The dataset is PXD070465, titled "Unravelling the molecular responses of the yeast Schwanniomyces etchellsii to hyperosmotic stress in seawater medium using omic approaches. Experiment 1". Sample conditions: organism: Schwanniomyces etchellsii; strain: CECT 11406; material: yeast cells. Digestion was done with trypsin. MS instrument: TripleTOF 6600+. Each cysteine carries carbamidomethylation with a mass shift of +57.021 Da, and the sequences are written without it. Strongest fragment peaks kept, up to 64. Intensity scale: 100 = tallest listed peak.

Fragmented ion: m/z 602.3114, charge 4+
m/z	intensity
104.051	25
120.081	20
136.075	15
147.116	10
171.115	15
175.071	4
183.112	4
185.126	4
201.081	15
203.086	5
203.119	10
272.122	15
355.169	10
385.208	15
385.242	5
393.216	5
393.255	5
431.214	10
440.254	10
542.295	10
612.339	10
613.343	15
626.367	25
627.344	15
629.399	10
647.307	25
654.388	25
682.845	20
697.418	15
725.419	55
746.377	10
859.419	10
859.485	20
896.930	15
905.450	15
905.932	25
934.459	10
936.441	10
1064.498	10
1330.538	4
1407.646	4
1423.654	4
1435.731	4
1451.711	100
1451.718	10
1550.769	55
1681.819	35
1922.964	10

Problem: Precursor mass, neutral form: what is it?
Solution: The calculation (m/z − 1.00728) × 4 returns 2405.216 Da.

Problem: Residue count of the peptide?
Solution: 22 residues.

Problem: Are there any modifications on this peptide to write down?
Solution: The answer is no.

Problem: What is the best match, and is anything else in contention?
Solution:
1) VAAELLGAMVSDFDKLVEENQK	confident, 99%

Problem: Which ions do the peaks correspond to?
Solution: y1 at 147.116; y5 at 647.307; y6 at 746.377; y11++ at 682.845; y12 at 1451.711; y13 at 1550.769; y14 at 1681.819; y16++ at 905.450; y17 at 1922.964; b2 at 171.115; b7 at 654.388; b8 at 725.419; y16-NH3++ at 896.930; internal AM at 203.086; imm M at 104.051; imm F at 120.081

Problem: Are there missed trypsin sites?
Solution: Cleavage did not occur after K15; the total is 1.

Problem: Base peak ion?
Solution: That's y12 at m/z 1451.711, in other words the last 12 residues (SDFDKLVEENQK), charge 1+.

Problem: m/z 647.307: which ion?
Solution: The m/z 647.307 peak is y5, meaning the last 5 residues (EENQK), charge 1+.

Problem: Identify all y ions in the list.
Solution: y1, y5, y6, y11, y12, y13, y14, y16 and y17.